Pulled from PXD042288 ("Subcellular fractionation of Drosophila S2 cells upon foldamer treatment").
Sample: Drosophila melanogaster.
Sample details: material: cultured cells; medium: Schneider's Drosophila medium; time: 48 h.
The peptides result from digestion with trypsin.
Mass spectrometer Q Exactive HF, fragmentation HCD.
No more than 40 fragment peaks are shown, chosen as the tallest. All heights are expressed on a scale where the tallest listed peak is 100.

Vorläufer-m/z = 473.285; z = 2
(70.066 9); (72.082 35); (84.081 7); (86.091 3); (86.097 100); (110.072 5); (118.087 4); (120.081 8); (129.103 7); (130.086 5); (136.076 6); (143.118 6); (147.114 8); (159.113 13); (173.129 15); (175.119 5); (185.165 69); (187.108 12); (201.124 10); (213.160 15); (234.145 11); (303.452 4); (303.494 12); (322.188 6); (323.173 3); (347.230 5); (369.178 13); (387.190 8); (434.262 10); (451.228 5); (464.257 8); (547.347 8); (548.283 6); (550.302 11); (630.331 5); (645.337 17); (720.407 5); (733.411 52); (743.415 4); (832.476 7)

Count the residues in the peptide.
It has 9 residues.

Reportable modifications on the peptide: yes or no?
Nope.

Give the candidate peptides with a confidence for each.
LVGEISISK (prob. 99%)

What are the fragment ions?
72.08,Imm-V
84.08,Imm-K-NH3
86.10,Imm-L/I
129.10,y1-H2O
130.09,y1-NH3
147.11,y1
173.13,int. IS-CO
185.17,a2
201.12,int. IS
213.16,b2
234.15,y2
347.23,y3
387.19,int. GEIS
434.26,y4
547.35,y5
733.41,y7
832.48,y8

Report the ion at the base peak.
Peak m/z 86.097 -> Imm-L/I: the immonium ion of leucine or isoleucine.

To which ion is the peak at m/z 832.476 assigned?
The ion at m/z 832.476 is y8, corresponding to the last 8 residues (VGEISISK), charge 1+.

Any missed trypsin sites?
None present.